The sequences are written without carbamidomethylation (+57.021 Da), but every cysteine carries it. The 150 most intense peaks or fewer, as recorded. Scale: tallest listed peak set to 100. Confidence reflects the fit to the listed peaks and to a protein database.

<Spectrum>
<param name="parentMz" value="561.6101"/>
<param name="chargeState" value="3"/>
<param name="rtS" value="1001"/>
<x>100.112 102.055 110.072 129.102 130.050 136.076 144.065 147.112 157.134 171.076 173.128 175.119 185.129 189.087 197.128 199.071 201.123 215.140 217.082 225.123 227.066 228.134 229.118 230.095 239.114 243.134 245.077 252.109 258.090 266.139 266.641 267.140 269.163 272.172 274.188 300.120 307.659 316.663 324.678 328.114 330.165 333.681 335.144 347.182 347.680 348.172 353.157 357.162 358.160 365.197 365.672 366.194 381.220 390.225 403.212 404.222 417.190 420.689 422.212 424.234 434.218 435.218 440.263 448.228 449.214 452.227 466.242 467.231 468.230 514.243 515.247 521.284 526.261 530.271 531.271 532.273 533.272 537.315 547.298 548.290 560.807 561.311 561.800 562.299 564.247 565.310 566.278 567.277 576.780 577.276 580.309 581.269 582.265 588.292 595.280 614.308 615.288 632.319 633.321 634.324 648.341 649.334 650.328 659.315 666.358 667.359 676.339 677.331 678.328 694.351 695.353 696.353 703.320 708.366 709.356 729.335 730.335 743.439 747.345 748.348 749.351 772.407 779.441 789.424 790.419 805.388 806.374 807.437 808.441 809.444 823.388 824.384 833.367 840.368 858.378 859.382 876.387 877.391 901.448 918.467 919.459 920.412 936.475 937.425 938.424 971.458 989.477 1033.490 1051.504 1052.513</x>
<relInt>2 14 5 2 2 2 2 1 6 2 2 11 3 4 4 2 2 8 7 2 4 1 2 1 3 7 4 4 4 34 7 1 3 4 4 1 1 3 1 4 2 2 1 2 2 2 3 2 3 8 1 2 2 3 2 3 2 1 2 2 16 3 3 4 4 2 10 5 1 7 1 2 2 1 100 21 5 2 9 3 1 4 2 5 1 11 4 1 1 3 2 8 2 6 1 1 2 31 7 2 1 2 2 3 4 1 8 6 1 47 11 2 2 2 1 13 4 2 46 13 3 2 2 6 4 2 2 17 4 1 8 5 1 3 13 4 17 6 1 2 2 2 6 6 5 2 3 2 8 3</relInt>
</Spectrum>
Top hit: INHTVELEDTPCVR
P(correct): 0.99
Chemical formula: C70H115N21O25S
Intensity explained: 80%
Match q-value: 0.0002
Measured neutral mass: 1681.808 Da
Peak assignments:
175.119 → y1
274.188 → y2
434.218 → y3
531.271 → y4
266.139 → y4^2
632.319 → y5
316.663 → y5^2
747.345 → y6
876.387 → y7
989.477 → y8
228.134 → b2
365.197 → b3
466.242 → b4
565.310 → b5
694.351 → b6
347.680 → b6^2
807.437 → b7
404.222 → b7^2
936.475 → b8
1051.504 → b9
526.261 → b9^2
576.780 → b10^2
417.190 → y3-NH3
514.243 → y4-NH3
614.308 → y5-H2O
615.288 → y5-NH3
307.659 → y5-H2O^2
729.335 → y6-H2O
858.378 → y7-H2O
971.458 → y8-H2O
347.182 → b3-H2O
448.228 → b4-H2O
449.214 → b4-NH3
547.298 → b5-H2O
676.339 → b6-H2O
677.331 → b6-NH3
789.424 → b7-H2O
918.467 → b8-H2O
919.459 → b8-NH3
1033.490 → b9-H2O
537.315 → a5
666.358 → a6
779.441 → a7
173.128 → TV-CO internal
189.087 → DT-CO internal
199.071 → DT-H2O internal
201.123 → TV internal
215.140 → EL-CO internal
217.082 → DT internal
225.123 → EL-H2O internal
227.066 → ED-H2O internal
229.118 → VE internal
230.095 → PC-CO internal
239.114 → HT internal
243.134 → EL internal
245.077 → ED internal
252.109 → NH internal
258.090 → PC internal
330.165 → TVE internal
335.144 → NHT-H2O internal
353.157 → NHT internal
357.162 → PCV internal
358.160 → LED internal
452.227 → NHTV internal
102.055 → Imm-E
110.072 → Imm-H
266.641 → y4^2+i
267.140 → y4^2+2i
435.218 → y3+i
515.247 → y4-NH3+i
532.273 → y4+i
533.272 → y4+2i
633.321 → y5+i
634.324 → y5+2i
667.359 → a6+i
678.328 → b6-NH3+i
695.353 → b6+i
696.353 → b6+2i
730.335 → y6-H2O+i
748.348 → y6+i
749.351 → y6+2i
808.441 → b7+i
809.444 → b7+2i
859.382 → y7-H2O+i
877.391 → y7+i
1052.513 → b9+i

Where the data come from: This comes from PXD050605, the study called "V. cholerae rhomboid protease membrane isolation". Derived from Vibrio cholerae O1 biovar El Tor str. N16961. Sample conditions: strain: N16961; material: membrane fraction; fraction: gel band 10. Digestion enzyme: trypsin. Measured on Orbitrap Fusion Lumos.